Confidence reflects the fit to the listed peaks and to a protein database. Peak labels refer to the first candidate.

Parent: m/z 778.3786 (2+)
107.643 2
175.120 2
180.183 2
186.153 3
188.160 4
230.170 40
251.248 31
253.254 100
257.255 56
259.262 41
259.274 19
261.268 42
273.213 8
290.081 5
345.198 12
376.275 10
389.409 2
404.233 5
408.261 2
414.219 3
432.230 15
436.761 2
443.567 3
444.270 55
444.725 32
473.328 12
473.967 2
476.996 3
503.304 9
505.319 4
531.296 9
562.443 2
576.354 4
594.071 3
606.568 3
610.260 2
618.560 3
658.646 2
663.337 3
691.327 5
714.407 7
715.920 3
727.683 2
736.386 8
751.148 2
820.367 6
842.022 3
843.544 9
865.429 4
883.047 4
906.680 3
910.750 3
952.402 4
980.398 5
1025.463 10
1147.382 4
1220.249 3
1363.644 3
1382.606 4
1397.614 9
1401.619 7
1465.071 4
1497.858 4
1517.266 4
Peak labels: y1 +K[TMT6plex] at 376.275, y2 +E at 505.319, y3 +A at 576.354, y4 +C[Carbamidomethyl] at 736.386, y5 +E at 865.429, y6 +C[Carbamidomethyl] at 1025.463, b1 +[TMT6plex]-D at 345.198, b2 +S at 432.230, b3 +V at 531.296, b4 +C[Carbamidomethyl] at 691.327, b5 +E at 820.367, b6 +C[Carbamidomethyl] at 980.398, b2-H2O at 414.219, a2 at 404.233, a3 at 503.304, a4 at 663.337, a6 at 952.402, tag ion at 230.170
Peptide: [TMT6plex]-DSVC[Carbamidomethyl]EC[Carbamidomethyl]AEK[TMT6plex]
Assignment confidence: near certain, 99%
Runners-up: nothing close
Chemical formula: C57[13C]8H108N14[15N]2O23S2
Monoisotopic mass: 1554.7424 Da
Precursor error: +0.2 ppm
Backbone bonds with an ion: 8 of 8
Measured neutral mass: 1554.743 Da
Order not shown by the fragments: none

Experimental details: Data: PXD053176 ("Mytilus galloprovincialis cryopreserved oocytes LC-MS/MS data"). Species of origin: Mytilus galloprovincialis. Conditions of this sample: material: oocytes; multiplexed conditions: seawater control, DMSO 1.5 M, ethylene glycol 1.5 M, each cryoprotectant with flash freezing or monitored slow freezing; fraction: 1. enzyme=trypsin. The peptides were measured on LTQ Orbitrap Elite.